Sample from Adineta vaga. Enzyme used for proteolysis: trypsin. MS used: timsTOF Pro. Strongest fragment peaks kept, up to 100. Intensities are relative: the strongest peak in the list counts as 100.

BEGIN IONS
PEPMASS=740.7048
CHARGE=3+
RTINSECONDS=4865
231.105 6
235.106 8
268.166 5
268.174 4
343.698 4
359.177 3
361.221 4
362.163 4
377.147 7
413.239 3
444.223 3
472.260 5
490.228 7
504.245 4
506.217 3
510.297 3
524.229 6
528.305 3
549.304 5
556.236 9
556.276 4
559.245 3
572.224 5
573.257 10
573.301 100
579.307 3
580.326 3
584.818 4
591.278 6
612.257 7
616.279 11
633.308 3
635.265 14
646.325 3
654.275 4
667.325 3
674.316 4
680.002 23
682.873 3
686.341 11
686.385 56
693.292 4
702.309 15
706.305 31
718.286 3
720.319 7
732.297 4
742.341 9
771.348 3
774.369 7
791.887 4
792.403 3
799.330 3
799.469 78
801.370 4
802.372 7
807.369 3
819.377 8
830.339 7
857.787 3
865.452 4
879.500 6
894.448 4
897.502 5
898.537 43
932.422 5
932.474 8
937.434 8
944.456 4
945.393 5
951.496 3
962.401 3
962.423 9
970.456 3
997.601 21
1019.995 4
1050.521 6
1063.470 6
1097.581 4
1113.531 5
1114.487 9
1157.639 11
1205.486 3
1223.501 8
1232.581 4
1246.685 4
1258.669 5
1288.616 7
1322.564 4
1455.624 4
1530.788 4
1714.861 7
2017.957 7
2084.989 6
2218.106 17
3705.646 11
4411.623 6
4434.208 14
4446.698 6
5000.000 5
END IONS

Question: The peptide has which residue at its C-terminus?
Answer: That is arginine (R).

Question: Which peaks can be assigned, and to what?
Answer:
y3	361.221
y5	573.301
y6	686.385
y6^2	343.698
y7	799.469
y8	898.537
y9	997.601
y10	1157.639
y11	1258.669
b3	377.147
b4	490.228
b5	591.278
b6	720.319
b8	962.423
b9	1063.470
b10	1223.501
b11	1322.564
y5-17	556.276
b6-18	702.309
b8-17	945.393
b10-18	1205.486
a2	235.106
int C(+57.02)VV	359.177
int C(+57.02)VVI	472.260

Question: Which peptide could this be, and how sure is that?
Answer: DFNLTENQTC(+57.02)VVILPDSVR
Confidence: 0.99
Runners-up: none found